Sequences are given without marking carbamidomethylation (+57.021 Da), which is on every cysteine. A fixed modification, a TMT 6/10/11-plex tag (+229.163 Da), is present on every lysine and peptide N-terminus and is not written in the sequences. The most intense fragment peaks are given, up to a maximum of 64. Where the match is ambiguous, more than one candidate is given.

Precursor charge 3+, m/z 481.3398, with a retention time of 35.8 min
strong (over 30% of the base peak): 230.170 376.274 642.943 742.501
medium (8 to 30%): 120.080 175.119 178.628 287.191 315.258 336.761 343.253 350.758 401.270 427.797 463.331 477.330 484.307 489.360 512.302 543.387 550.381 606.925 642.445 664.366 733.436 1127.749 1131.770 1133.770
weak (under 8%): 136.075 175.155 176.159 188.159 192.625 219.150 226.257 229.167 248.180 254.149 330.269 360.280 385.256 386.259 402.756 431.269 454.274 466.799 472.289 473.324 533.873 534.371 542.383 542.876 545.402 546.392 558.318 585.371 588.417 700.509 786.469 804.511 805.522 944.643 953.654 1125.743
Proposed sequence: LKPGVIK [99%]
Modifications: only the fixed ones | Monoisotopic mass: 1441.0001 Da | Matched intensity: 41% | Source protein: LIM domain only protein 7 (LMO7, Q8WWI1) | Residues: 104-110 | Species: Homo sapiens | Observed mass: 1440.998 Da | Residues whose order the peaks leave open: P3-G4
Labelled peaks: 230.170 (whole tag), 742.501 (y5), 376.274 (y1), 343.253 (b1), 550.381 (y6(2+)), 350.758 (b2(2+)), 489.360 (y2), 477.330 (b5(2+)), 315.258 (a1), 427.797 (b4(2+)), 700.509 (b2), 534.371 (b6(2+)+i), 533.873 (b6(2+)), 254.149 (int. PGV), 953.654 (b5)

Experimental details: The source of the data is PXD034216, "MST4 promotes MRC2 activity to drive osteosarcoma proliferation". Sampled organism(s): Homo sapiens. Conditions of this sample: strain: SaOS-2; material: osteosarcoma cells; tmt mix: MST4 overexpression and empty vector control, three replicates each. Digestion enzyme: trypsin. Instrument = Orbitrap Fusion; fragmentation = HCD.